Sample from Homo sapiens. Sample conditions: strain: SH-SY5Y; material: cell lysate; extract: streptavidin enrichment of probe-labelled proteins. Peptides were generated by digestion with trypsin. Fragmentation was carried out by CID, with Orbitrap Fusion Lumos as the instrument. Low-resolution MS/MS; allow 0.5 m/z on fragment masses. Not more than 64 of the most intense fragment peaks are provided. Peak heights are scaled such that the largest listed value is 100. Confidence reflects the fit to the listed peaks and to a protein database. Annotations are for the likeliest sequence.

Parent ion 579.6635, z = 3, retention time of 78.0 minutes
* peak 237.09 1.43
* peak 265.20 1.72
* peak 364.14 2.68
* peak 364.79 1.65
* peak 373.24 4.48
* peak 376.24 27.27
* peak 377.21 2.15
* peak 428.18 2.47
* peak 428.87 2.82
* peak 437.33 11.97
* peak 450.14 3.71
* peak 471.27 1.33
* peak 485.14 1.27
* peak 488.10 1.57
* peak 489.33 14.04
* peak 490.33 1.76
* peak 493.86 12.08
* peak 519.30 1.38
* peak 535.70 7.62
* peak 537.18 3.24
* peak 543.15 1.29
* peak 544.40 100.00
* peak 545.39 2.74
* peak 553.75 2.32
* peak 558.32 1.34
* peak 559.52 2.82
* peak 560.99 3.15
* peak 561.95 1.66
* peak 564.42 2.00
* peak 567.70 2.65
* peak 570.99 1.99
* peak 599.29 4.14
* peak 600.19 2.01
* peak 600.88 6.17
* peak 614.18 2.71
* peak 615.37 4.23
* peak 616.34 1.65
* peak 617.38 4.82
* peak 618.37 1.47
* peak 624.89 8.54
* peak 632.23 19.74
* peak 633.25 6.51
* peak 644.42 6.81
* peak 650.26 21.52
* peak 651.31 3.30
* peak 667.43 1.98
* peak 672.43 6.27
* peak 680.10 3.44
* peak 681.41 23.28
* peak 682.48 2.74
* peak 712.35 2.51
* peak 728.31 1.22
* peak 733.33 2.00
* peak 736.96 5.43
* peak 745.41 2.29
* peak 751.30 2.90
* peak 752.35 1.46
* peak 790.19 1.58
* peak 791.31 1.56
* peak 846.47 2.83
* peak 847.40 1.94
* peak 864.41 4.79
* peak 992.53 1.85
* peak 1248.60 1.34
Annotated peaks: y1 +K(+229.16) (376.24) | y2 +L (489.33) | y3 +Q (617.38) | y4 +Q (745.41) | y4(2+) (373.24) | y5(2+) +Q (437.33) | y6(2+) +L (493.86) | y7(2+) +T (544.40) | y8(2+) +I (600.88) | y9(2+) +S (644.42) | y10(2+) +A (680.10) | y11(2+) +N (736.96) | b4 (450.14) | b5 +S (537.18) | b6 +I (650.26) | b7 +T (751.30) | b8 +L (864.41) | b10(2+) +QQ (560.99) | b11 +Q (1248.60) | b11(2+) (624.89) | b12(2+) +L (681.41) | y3-18 (599.29) | b6-18 (632.23) | b7-18 (733.33) | b8-18 (846.47) | b12-18(2+) (672.43) | y1 13C (377.21) | y2 13C (490.33) | y3-18 13C (600.19) | y3 13C (618.37) | b6 13C (651.31) | b7 13C (752.35)
Possible identities:
  TYNASITLQQQLK(+229.16)	0.99
Modifications: a TMT 6/10/11-plex tag on K13 | Monoisotopic mass: 1735.9671 Da | Bond coverage: 11 of 12 | Source protein: DNA topoisomerase 1 (TOP1, P11387) | Position in protein: 591-603 | Taxon: Homo sapiens | Residues whose order the peaks leave open: T1-Y2